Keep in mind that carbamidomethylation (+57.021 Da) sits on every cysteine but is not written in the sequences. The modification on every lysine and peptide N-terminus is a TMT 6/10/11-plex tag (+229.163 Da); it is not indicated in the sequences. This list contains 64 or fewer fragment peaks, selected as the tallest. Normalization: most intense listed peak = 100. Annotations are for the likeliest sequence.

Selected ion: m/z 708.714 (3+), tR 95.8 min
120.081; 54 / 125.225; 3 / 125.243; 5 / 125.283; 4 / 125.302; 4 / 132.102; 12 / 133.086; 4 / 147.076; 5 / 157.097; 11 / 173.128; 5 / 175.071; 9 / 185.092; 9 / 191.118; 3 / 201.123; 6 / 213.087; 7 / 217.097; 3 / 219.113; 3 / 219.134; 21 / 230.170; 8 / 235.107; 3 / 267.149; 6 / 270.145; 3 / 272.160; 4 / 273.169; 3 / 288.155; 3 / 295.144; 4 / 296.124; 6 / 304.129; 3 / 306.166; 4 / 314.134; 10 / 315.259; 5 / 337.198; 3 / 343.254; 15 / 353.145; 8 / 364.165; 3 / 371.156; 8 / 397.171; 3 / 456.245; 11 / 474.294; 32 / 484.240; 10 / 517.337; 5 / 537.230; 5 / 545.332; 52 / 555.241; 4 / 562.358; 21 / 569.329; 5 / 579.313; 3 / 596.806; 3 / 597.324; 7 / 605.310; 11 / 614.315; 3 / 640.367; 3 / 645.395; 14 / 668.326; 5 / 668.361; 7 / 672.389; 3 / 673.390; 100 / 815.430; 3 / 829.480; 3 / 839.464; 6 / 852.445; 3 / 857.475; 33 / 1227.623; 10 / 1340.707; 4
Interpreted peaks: 132.102 -> y1 | 219.134 -> y2 | 306.166 -> y3 | 343.254 -> b1 | 474.294 -> b2 | 545.332 -> b3 | 673.390 -> b4 | 857.475 -> b6 | 1227.623 -> b10 | 1340.707 -> b11 | 201.123 -> y2-H2O | 288.155 -> y3-H2O | 839.464 -> b6-H2O | 315.259 -> a1 | 517.337 -> a3 | 645.395 -> a4 | 829.480 -> a6 | 147.076 -> int(SS-CO) | 157.097 -> int(PS-CO) | 175.071 -> int(SS) | 185.092 -> int(PS) | 191.118 -> int(AF-CO) | 213.087 -> int(PD) | 217.097 -> int(FS-H2O) | 219.113 -> int(AF) | 235.107 -> int(FS) | 267.149 -> int(FF-CO) | 272.160 -> int(TGL) | 295.144 -> int(FF) | 296.124 -> int(PDT-H2O) | 314.134 -> int(PDT) | 371.156 -> int(PDTG) | 397.171 -> int(PSPD) | 484.240 -> int(PDTGL) | 555.241 -> int(PSPDTG) | 597.324 -> int(PDTGLL) | 120.081 -> imm(F) | 230.170 -> whole tag
Proposed peptide: LMAQPSPDTGLLAFFSSL
Probability: 99%
Modifications: only the fixed ones; Theoretical neutral mass: 2123.1176 Da; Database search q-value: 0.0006

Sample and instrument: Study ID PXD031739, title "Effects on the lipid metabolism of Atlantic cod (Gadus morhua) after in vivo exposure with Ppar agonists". The sample was taken from Gadus morhua. The sample was digested using trypsin. Measured on Q Exactive (HCD).